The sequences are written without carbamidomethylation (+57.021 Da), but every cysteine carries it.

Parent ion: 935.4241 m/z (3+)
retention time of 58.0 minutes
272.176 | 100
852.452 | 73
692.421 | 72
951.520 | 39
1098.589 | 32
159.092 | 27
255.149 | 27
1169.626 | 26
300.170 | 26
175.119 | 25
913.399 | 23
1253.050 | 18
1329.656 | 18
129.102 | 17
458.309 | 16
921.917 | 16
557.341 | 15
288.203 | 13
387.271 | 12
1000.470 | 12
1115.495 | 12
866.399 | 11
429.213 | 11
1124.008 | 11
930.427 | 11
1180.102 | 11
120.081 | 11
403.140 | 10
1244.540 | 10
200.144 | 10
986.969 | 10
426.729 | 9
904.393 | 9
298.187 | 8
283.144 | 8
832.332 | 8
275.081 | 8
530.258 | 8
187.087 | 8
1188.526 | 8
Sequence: WIEENCIQCNQCAFVCPHAVIR
ID confidence: firm
Other contenders: none
Modified residues: only the fixed ones
Bonds covered: 17 of 21
Order not fixed by the main ion series: W1-I2, N5-C6, C9-Q11
Ion assignments:
a(2)+ 272.176
y(7)+ 852.452
y(6)+ 692.421
y(8)+ 951.520
y(9)+ 1098.589
imm. W 159.092
y(10)+ 1169.626
b(2)+ 300.170
y(1)+ 175.119
y(20)++ 1253.050
y(11)+ 1329.656
y(4)+ 458.309
y(15)-NH3++ 921.917
y(2)+ 288.203
y(3)+ 387.271
y(18)-NH3++ 1115.495
y(14)++ 866.399
b(3)+ 429.213
y(18)++ 1124.008
y(15)++ 930.427
imm. F 120.081
internal-QCN 403.140
y(20)-NH3++ 1244.540
y(16)++ 986.969
y(7)++ 426.729
y(5)++ 298.187
b(6)+ 832.332
internal-NC 275.081
y(19)++ 1188.526

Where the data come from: The study covers Sulfurospirillum multivorans and Sulfurospirillum cavolei NBRC 109482. Conditions of this sample: material: cells; extract: crude extract, short SDS gel cleanup. Digestion: trypsin. Instrument: Orbitrap Fusion (fragmentation by HCD).